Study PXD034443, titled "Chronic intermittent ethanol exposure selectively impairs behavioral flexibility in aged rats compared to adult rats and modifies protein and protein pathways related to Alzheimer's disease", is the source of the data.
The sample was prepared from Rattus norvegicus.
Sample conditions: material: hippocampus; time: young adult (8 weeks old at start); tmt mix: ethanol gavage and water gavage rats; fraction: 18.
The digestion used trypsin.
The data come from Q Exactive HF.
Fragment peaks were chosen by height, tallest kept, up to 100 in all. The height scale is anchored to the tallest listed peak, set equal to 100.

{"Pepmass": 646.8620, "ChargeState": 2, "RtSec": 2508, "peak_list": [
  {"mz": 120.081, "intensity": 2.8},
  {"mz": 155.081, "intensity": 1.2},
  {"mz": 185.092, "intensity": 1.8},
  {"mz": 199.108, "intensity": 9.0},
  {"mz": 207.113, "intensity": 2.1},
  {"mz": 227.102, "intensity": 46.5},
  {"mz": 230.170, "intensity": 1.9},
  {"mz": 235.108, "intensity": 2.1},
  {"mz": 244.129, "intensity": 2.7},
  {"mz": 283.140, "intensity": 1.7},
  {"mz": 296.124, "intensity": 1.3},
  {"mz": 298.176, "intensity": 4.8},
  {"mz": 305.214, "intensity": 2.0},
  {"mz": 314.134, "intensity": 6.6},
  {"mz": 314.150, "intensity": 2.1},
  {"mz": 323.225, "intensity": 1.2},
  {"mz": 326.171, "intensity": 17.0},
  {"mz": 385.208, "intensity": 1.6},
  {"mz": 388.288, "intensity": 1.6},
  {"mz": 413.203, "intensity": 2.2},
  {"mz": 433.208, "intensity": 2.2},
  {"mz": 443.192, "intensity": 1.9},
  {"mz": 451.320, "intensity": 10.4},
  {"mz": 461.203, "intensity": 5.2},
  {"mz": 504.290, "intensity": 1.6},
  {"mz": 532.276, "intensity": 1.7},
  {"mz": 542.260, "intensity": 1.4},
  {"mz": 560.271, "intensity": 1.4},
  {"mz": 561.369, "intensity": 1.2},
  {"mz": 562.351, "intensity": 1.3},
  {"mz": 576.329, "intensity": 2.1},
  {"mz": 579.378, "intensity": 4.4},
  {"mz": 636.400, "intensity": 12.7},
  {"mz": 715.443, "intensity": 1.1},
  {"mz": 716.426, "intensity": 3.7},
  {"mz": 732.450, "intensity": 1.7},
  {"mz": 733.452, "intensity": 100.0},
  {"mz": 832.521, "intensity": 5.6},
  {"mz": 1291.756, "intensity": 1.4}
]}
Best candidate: FSPEVPGQK[TMTpro]
Certainty: confident
Mods: a TMTpro tag on K9; Chemical formula: C53[13C]7H94N12[15N]2O17; Calculated monoisotopic mass: 1291.7097 Da; Share of listed intensity explained: 92%; Bond coverage: 6 of 8; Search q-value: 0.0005; Protein match: Microtubule-associated protein 1B (Map1b, P15205); Protein positions: 90-98; Species: Rattus norvegicus
Identified fragments: {"imm F": 120.081, "internal-PG": 155.081, "internal-SP": 185.092, "internal-PE-CO": 199.108, "a2": 207.113, "internal-PE": 227.102, "b2": 235.108, "internal-PGQ": 283.140, "internal-SPE-H2O": 296.124, "intact tag": 305.214, "internal-SPE": 314.134, "b3-H2O": 314.150, "internal-PEV": 326.171, "internal-SPEV": 413.203, "a4": 433.208, "b4-H2O": 443.192, "y1": 451.320, "b4": 461.203, "a5": 532.276, "b5-H2O": 542.260, "b5": 560.271, "y2-H2O": 561.369, "y2-NH3": 562.351, "y2": 579.378, "y3": 636.400, "y4-H2O": 715.443, "y4-NH3": 716.426, "y4": 733.452, "y5": 832.521}